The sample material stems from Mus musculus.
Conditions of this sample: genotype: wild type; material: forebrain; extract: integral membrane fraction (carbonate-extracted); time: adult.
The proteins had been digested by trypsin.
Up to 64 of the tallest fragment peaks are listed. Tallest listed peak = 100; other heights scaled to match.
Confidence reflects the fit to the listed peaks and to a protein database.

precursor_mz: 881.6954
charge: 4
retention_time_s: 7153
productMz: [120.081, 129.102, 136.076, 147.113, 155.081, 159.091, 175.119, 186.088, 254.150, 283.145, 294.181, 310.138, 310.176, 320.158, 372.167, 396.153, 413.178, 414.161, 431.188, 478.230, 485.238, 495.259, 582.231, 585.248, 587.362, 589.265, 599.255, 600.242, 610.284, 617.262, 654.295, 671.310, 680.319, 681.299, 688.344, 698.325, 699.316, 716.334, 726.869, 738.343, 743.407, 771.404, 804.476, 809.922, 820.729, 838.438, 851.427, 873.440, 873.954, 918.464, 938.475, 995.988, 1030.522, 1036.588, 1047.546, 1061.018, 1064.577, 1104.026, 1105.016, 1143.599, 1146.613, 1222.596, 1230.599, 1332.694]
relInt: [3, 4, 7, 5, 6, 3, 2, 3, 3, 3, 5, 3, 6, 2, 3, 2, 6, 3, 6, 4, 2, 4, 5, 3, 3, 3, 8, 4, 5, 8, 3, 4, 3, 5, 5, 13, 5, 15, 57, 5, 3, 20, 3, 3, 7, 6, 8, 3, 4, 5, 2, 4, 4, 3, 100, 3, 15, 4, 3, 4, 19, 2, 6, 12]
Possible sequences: {"GPPPEPPVPPVPGVSEDEAGGPGSADRAEIELLYK": "90%"}
PTMs: none
Mass error: +0.2 ppm
Matched intensity: 27%
Cleavages seen: 12 of 34
Species: Mus musculus
Neutral mass: 3522.752 Da
Stretches of unproven order: G1-P2, P3-E5, P6-V8, P9-V11, P12-V14, S15-E16, G21-L33
Peak identities: 129.102 y1-H2O, 136.076 Imm-Y, 147.113 y1, 155.081 b2, 186.088 int(AGG), 254.150 int(VPG), 294.181 int(PPV), 310.176 y2, 478.230 b5, 585.248 int(PGVSED), 743.407 a8, 771.404 b8, 809.922 y15 2+, 820.729 y24 3+, 838.438 y16 2+, 873.954 y17 2+, 918.464 y27 3+, 938.475 y18 2+, 995.988 y19 2+, 1036.588 a11, 1064.577 b11, 1104.026 y21 2+, 1230.599 y24 2+